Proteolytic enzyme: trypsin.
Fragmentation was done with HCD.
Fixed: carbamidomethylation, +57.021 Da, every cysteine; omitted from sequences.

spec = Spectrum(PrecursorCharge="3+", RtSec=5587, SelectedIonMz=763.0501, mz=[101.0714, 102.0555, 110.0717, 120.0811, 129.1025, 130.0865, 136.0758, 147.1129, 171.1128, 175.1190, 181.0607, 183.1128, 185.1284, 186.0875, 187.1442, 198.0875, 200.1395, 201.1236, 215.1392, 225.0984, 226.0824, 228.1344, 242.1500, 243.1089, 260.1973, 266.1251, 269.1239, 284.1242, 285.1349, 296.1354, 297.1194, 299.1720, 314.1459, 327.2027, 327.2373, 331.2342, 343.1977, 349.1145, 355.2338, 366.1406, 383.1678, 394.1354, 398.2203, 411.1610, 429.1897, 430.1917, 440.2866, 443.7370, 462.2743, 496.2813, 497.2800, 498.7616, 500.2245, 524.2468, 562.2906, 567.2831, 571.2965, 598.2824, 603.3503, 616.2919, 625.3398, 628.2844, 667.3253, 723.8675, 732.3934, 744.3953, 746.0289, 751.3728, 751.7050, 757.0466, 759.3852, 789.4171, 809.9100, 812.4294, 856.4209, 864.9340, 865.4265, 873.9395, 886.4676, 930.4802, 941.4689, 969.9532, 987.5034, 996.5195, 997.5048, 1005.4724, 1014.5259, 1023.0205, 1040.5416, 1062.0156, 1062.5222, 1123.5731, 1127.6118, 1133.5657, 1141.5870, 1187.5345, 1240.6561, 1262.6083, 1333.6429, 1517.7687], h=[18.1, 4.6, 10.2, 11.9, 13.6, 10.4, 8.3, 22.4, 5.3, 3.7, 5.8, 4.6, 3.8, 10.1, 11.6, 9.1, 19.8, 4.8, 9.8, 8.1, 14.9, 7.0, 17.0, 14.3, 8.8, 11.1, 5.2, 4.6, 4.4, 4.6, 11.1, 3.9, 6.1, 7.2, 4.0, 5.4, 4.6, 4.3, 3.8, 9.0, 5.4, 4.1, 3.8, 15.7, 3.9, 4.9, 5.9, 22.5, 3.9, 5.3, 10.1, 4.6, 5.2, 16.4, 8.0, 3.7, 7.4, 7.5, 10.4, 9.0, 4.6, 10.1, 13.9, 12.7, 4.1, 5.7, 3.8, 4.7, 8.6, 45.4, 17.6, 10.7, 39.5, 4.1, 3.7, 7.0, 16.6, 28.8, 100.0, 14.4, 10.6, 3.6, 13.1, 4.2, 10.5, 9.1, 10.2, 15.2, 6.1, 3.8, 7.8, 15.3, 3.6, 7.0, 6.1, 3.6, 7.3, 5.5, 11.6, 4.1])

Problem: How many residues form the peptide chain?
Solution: It has 21 residues.

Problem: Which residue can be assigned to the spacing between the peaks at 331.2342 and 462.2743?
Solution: The step is 131.0401; methionine (M) has residue mass 131.0405 and matches it.

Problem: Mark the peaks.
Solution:
ion	m/z
a(1)	101.07
E immonium	102.06
y(1)-H2O	129.10
y(1)-NH3	130.09
y(1)	147.11
int AI	185.13
int NA	186.09
int NL-CO	200.14
b(2)-H2O	225.10
b(2)-NH3	226.08
int NL	228.13
int LQ	242.15
b(2)	243.11
y(2)	260.20
b(3)-H2O	296.14
b(3)-NH3	297.12
int ANL	299.17
b(3)	314.15
y(3)	331.23
int LQT	343.20
b(4)-NH3	411.16
y(4)	462.27
b(5)-NH3	524.25
y(10)++	567.28
y(12)++	667.33
y(13)++	723.87
prec-H2O+++	757.05
y(14)++	759.39
y(15)++	809.91
y(16)-H2O++	864.93
y(16)-NH3++	865.43
y(16)++	873.94
y(17)++	930.48
b(18)-H2O++	969.95
y(18)++	987.50
b(19)-H2O++	1005.47
y(19)++	1023.02
b(20)-H2O++	1062.02
y(9)	1062.52
y(10)	1133.57
y(11)	1262.61
y(12)	1333.64
y(14)	1517.77

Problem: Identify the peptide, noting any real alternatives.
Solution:
1. QNANLQTAIAEAEQ[Deamidated]RGEMALK [confident]

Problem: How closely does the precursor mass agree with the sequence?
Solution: Theoretical m/z = 763.0497, thus error = +0.5 ppm.